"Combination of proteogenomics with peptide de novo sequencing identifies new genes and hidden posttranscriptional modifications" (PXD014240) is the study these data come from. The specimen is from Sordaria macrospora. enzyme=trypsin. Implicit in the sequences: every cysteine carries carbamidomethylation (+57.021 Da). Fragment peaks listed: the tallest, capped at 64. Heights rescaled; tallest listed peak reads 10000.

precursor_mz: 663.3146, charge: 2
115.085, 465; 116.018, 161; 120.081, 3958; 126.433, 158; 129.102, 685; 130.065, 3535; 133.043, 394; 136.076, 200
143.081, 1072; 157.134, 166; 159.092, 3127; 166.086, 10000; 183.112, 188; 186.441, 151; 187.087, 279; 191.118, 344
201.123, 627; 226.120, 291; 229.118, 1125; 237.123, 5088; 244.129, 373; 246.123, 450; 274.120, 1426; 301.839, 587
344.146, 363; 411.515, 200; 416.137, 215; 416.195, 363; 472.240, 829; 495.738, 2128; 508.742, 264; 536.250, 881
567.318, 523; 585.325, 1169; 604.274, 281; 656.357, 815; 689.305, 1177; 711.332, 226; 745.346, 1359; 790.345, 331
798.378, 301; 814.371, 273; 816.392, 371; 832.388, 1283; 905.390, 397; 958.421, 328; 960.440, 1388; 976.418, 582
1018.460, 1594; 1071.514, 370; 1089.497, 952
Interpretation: IDDKLCSWAAF (almost certain)
Mods: only the fixed ones
Molecular formula: C60H88N14O18S
Matched intensity: 67%
Bonds covered: 8 of 10
From protein: Vacuolar aminopeptidase 1 (SMACR_04402, A0A8S8ZKZ4)
Residues: 313-323
Taxon: Sordaria macrospora
Neutral mass: 1324.615 Da
Peptide ends: one end was not made by the enzyme
Fragment assignments: 166.09 -> y1; 237.12 -> y2; 120.08 -> imm(F); 159.09 -> imm(W); 1018.46 -> b8; 274.12 -> internal-LC; 832.39 -> b7; 585.33 -> b5; 229.12 -> b2; 143.08 -> internal-AA; 1089.50 -> b9; 536.25 -> b9-H2O^2+; 472.24 -> b4; 201.12 -> a2; 567.32 -> b5-H2O; 115.09 -> internal-AA-CO; 133.04 -> imm(C(cam)); 244.13 -> internal-DK; 416.20 -> internal-SWAA; 344.15 -> b3; 814.37 -> b7-H2O